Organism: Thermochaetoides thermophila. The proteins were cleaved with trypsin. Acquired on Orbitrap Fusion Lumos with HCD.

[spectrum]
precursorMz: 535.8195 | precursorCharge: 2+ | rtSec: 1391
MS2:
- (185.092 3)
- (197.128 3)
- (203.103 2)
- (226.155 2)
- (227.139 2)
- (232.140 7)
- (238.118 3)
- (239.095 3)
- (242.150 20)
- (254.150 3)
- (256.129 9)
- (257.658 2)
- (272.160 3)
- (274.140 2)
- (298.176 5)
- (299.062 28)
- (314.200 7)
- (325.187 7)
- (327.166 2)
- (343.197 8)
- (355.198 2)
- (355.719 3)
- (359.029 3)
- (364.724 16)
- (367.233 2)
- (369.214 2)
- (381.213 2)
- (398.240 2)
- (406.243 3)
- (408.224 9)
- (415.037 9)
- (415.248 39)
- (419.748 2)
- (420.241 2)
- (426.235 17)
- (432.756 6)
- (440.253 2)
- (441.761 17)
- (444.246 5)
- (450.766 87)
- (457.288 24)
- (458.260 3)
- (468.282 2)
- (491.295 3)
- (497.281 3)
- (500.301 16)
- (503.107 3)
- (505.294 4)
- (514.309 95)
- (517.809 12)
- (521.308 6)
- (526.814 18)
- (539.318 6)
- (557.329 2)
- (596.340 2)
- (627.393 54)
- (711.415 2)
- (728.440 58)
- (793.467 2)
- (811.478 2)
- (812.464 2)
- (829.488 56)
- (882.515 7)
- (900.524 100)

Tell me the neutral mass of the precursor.
Multiplying (m/z − 1.00728) by 2 gives a neutral mass of 1069.624 Da.

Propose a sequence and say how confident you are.
AVATTLGPKGR
Confidence in the match: firm
Not ruled out: none found

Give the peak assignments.
185.092 = internal TT-H2O | 203.103 = internal TT | 226.155 = internal PK | 232.140 = y2 | 242.150 = b3 | 254.150 = internal VAT-H2O | 256.129 = internal ATT-H2O | 257.658 = y5 2+ | 272.160 = internal VAT | 274.140 = internal ATT | 314.200 = y6 2+ | 325.187 = b4-H2O | 343.197 = b4 | 355.719 = y7-H2O 2+ | 364.724 = y7 2+ | 369.214 = internal TLGP | 406.243 = y8-H2O 2+ | 415.248 = y8 2+ | 426.235 = b5-H2O | 441.761 = y9-H2O 2+ | 444.246 = b5 | 450.766 = y9 2+ | 457.288 = y4 | 491.295 = y10-H2O 2+ | 497.281 = y5-NH3 | 500.301 = y10 2+ | 514.309 = y5 | 526.814 = precursor-H2O 2+ | 539.318 = b6-H2O | 557.329 = b6 | 596.340 = b7-H2O | 627.393 = y6 | 728.440 = y7 | 811.478 = y8-H2O | 812.464 = y8-NH3 | 829.488 = y8 | 882.515 = y9-H2O | 900.524 = y9

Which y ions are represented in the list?
y2, y4, y5, y6, y7, y8, y9 and y10.

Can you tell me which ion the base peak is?
m/z 900.524 is assigned as y9, that is, the last 9 residues (ATTLGPKGR), charge 1+.

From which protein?
Mitochondrial heat shock protein 60-like protein (CTHT_0006080, G0RYB3, Chaetomium thermophilum), residues 52 to 62.